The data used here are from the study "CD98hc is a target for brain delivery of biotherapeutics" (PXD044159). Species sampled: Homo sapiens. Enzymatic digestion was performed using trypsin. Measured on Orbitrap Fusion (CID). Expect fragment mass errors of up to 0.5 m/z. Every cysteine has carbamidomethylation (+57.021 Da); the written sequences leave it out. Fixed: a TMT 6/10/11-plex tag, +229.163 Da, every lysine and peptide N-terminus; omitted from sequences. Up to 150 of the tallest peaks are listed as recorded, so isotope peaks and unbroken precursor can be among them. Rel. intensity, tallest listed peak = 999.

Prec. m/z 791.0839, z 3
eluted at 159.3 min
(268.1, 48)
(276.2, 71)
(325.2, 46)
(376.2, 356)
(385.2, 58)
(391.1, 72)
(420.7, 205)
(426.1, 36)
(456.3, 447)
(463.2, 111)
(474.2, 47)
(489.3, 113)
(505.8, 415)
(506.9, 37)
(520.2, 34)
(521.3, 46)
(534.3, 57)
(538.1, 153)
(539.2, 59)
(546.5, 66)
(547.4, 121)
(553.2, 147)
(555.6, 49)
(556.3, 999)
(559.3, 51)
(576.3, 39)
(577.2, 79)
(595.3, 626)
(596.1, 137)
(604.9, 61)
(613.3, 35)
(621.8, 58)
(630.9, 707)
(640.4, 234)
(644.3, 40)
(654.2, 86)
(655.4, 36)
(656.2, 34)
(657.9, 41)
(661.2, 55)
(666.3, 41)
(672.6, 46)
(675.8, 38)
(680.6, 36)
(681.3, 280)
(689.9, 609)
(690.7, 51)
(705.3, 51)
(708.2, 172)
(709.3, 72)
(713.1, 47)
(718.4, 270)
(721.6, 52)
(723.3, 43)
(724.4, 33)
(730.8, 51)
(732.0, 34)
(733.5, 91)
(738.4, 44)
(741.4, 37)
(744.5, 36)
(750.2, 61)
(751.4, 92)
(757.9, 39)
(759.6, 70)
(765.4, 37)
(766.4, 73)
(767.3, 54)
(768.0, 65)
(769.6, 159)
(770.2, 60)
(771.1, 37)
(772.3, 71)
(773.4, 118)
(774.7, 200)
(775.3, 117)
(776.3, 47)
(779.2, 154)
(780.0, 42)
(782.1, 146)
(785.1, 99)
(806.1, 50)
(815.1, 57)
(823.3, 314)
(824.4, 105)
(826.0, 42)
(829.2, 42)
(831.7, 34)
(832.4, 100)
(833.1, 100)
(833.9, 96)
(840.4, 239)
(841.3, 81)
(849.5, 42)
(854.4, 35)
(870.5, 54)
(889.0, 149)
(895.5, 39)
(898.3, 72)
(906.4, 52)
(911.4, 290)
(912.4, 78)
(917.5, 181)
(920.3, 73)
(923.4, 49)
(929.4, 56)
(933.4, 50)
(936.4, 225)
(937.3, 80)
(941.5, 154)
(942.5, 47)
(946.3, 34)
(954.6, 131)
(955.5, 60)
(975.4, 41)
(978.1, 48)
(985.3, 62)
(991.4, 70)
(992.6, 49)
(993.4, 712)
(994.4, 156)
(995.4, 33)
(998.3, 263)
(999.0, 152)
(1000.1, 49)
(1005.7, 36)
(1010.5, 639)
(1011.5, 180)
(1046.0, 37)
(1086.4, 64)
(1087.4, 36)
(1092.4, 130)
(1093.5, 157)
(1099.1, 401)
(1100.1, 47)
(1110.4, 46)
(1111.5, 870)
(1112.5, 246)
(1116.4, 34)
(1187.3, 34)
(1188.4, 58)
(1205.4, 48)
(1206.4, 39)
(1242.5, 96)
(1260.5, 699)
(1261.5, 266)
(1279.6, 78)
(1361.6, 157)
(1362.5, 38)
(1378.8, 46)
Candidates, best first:
* AEEPLAAVTPAVGLDLGM[+15.9949]DTR (99%)
Modified residues: oxidation on M18
Calculated monoisotopic mass: 2370.2304 Da
Error: -0.2 ppm
Explained intensity: 65%
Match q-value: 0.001
Precursor neutral mass: 2370.230 Da
Annotated peaks: 276.2 is y2+, 391.1 is y3+, 456.3 is b7++, 505.8 is b8++, 520.2 is y4-H2O+, 538.1 is y4+, 539.2 is y4+ iso1, 556.3 is b9++, 559.3 is b3+, 577.2 is y5-H2O+, 595.3 is y5+, 596.1 is y5+ iso1, 630.9 is y12++, 640.4 is b11++, 681.3 is y13++, 689.9 is b12++, 708.2 is y6+, 718.4 is b13++, 730.8 is y14++, 751.4 is b5-H2O+, 775.3 is b14++, 785.1 is precursor-H2O+++, 823.3 is y7+, 824.4 is y7+ iso1, 832.4 is b15++, 840.4 is b6+, 841.3 is b6+ iso1, 889.0 is b16++, 911.4 is b7+, 912.4 is b7+ iso1, 917.5 is b17++, 936.4 is y8+, 937.3 is y8+ iso1, 975.4 is y9-H2O+, 993.4 is y9+, 994.4 is y9+ iso1, 1010.5 is b8+, 1011.5 is b8+ iso1, 1092.4 is y10+, 1093.5 is b9-H2O+, 1099.1 is b20++, 1111.5 is b9+, 1112.5 is b9+ iso1, 1242.5 is y12-H2O+, 1260.5 is y12+, 1261.5 is y12+ iso1, 1279.6 is b11+, 1361.6 is y13+, 1362.5 is y13+ iso1